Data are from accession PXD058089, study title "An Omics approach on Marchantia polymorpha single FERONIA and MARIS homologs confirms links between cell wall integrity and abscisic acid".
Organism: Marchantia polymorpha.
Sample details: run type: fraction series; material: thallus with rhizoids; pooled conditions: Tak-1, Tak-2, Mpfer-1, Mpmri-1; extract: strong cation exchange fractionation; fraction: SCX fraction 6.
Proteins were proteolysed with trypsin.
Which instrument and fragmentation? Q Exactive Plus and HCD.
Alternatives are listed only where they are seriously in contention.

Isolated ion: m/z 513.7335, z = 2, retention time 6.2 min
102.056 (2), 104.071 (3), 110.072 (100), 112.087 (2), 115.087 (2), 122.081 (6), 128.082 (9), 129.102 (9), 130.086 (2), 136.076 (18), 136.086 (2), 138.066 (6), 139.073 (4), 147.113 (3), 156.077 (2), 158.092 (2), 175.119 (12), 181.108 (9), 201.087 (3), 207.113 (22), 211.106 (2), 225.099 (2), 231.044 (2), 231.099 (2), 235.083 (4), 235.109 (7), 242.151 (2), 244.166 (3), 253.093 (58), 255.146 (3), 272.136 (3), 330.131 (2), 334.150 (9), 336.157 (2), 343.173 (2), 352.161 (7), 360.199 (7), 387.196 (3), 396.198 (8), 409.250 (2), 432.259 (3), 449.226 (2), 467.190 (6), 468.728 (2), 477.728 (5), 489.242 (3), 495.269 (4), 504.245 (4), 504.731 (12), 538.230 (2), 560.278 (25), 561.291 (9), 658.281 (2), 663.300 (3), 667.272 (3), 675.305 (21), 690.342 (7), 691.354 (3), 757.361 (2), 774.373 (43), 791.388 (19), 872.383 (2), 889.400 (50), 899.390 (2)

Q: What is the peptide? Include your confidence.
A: HDVDAEANR
Confidence: confident, 99%

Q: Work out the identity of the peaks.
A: [(175.119, "y1"), (360.199, "y3"), (489.242, "y4"), (560.278, "y5"), (675.305, "y6"), (774.373, "y7"), (889.400, "y8"), (253.093, "b2"), (352.161, "b3"), (467.190, "b4"), (538.230, "b5"), (667.272, "b6"), (158.092, "y1-NH3"), (272.136, "y2-NH3"), (343.173, "y3-NH3"), (658.281, "y6-NH3"), (235.083, "b2-H2O"), (334.150, "b3-H2O"), (225.099, "a2"), (504.731, "parent-H2O²⁺"), (201.087, "int AE"), (330.131, "int DVD"), (102.056, "E immonium"), (110.072, "H immonium"), (112.087, "R-NH3 immonium")]
Likely also present: AYTEEERK, 2+, precursor 513.25. Ions: y1 147.113, b2 235.109, b3 336.157, y3 432.259, y5 690.342, y6 791.388